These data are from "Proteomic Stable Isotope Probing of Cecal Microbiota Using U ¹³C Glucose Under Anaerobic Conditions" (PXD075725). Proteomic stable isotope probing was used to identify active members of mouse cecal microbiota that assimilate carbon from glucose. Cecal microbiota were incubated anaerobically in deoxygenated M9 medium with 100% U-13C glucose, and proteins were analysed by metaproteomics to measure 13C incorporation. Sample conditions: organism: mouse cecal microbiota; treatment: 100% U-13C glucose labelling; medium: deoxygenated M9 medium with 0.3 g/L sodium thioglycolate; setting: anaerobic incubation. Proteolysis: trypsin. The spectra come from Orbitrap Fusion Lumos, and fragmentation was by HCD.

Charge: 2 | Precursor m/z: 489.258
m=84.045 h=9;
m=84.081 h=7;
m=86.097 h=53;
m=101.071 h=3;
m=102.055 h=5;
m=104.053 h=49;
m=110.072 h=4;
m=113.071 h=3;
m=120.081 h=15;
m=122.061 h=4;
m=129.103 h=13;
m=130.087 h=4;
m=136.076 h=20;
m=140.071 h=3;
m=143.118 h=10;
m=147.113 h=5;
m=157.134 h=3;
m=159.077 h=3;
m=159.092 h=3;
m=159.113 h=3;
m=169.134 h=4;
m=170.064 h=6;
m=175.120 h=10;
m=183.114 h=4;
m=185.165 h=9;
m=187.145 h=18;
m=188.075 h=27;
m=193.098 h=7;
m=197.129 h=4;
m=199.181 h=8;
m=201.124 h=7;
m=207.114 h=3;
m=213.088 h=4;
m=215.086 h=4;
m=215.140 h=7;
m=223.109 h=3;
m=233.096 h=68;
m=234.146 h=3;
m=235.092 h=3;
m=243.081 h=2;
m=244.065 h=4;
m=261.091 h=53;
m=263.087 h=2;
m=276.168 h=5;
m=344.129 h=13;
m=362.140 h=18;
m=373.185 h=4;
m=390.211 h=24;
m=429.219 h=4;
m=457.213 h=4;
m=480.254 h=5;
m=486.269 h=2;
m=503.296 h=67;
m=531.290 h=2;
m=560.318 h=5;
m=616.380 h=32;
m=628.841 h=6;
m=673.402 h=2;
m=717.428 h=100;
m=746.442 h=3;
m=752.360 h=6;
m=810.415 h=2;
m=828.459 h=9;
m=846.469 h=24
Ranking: {"METIINTR": 0.99}
Matched intensity: 72%
Backbone bonds with an ion: 7 of 7
Precursor neutral mass: 976.501 Da
Annotated peaks:
175.12	y1
276.17	y2
390.21	y3
503.30	y4
616.38	y5
717.43	y6
846.47	y7
261.09	b2
362.14	b3
373.19	y3-NH3
486.27	y4-NH3
828.46	y7-H2O
243.08	b2-H2O
344.13	b3-H2O
457.21	b4-H2O
233.10	a2
480.25	p-H2O^2
187.15	int TI-CO
197.13	int TI-H2O
215.14	int TI
84.05	immonium E-H2O
86.10	immonium L/I
102.06	immonium E
104.05	immonium M